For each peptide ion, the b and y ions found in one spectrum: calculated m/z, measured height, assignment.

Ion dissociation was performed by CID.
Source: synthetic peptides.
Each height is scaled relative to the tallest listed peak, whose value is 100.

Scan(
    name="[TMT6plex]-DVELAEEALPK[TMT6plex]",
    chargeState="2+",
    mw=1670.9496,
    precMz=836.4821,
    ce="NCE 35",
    msms=[(345.197,11.0,"b1"),(376.276,14.0,"y1"),(444.266,8.0,"b2"),(473.328,100.0,"y2"),(573.308,26.0,"b3"),(586.413,11.0,"y3"),(657.450,16.0,"y4"),(686.392,22.0,"b4"),(757.429,22.0,"b5"),(786.492,12.0,"y5"),(886.472,21.0,"b6"),(915.535,12.0,"y6"),(986.572,13.0,"y7"),(1015.515,26.0,"b7"),(1086.552,45.0,"b8"),(1099.656,9.0,"y8"),(1199.636,45.0,"b9"),(1228.699,5.0,"y9"),(1296.688,2.0,"b10"),(1327.767,3.0,"y10")]
)

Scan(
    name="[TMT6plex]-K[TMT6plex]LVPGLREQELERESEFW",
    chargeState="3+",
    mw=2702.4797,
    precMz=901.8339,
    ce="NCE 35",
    msms=[(294.218,12.5,"b1 2+"),(350.760,25.0,"b2 2+"),(352.166,6.2,"y2"),(400.294,43.8,"b3 2+"),(477.331,12.5,"b5 2+"),(533.873,9.4,"b6 2+"),(587.428,43.8,"b1"),(611.924,25.0,"b7 2+"),(612.780,12.5,"y9 2+"),(676.445,31.3,"b8 2+"),(697.283,6.2,"y5"),(700.512,50.0,"b2"),(740.474,21.9,"b9 2+"),(799.581,100.0,"b3"),(804.995,84.4,"b10 2+"),(819.381,12.5,"y12 2+"),(853.384,65.6,"y6"),(861.538,18.8,"b11 2+"),(875.923,6.2,"y13 2+"),(904.434,6.2,"y14 2+"),(926.059,68.7,"b12 2+"),(952.961,28.1,"y15 2+"),(953.655,31.3,"b5"),(982.427,12.5,"y7"),(1002.495,25.0,"y16 2+"),(1004.109,6.2,"b13 2+"),(1059.037,53.1,"y17 2+"),(1066.739,9.4,"b6"),(1068.631,6.2,"b14 2+"),(1095.510,56.3,"y8"),(1112.147,6.2,"b15 2+"),(1176.668,6.2,"b16 2+"),(1224.553,9.4,"y9"),(1250.202,9.4,"b17 2+"),(1352.612,15.6,"y10"),(1481.654,12.5,"y11")]
)

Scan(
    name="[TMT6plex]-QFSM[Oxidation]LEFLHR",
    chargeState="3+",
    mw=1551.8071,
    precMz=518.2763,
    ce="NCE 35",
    msms=[(175.119,10.7,"y1"),(286.669,14.3,"y4 2+"),(312.178,25.0,"y2"),(351.190,7.1,"y5 2+"),(358.229,10.7,"b1"),(407.732,17.9,"y6 2+"),(425.262,32.2,"y3"),(481.250,10.7,"y7 2+"),(505.297,28.6,"b2"),(572.330,100.0,"y4"),(592.329,17.9,"b3"),(689.855,25.0,"b9 2+"),(701.373,60.7,"y5"),(739.365,71.4,"b4"),(814.457,28.6,"y6"),(852.449,14.3,"b5"),(981.491,14.3,"b6"),(1128.560,3.6,"b7"),(1241.644,3.6,"b8")]
)

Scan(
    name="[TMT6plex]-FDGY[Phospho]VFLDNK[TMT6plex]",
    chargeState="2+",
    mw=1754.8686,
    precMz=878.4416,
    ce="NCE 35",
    msms=[(376.276,16.0,"y1"),(377.239,16.0,"b1"),(490.319,100.0,"y2"),(492.266,90.0,"b2"),(549.287,5.0,"b3"),(605.346,20.0,"y3"),(718.430,15.0,"y4"),(792.317,19.0,"b4"),(865.498,16.0,"y5"),(891.385,13.0,"b5"),(964.567,13.0,"y6"),(1038.453,14.0,"b6"),(1151.538,18.0,"b7"),(1207.596,3.0,"y7"),(1264.618,75.0,"y8"),(1266.565,99.0,"b8"),(1379.645,13.0,"y9"),(1380.607,15.0,"b9")]
)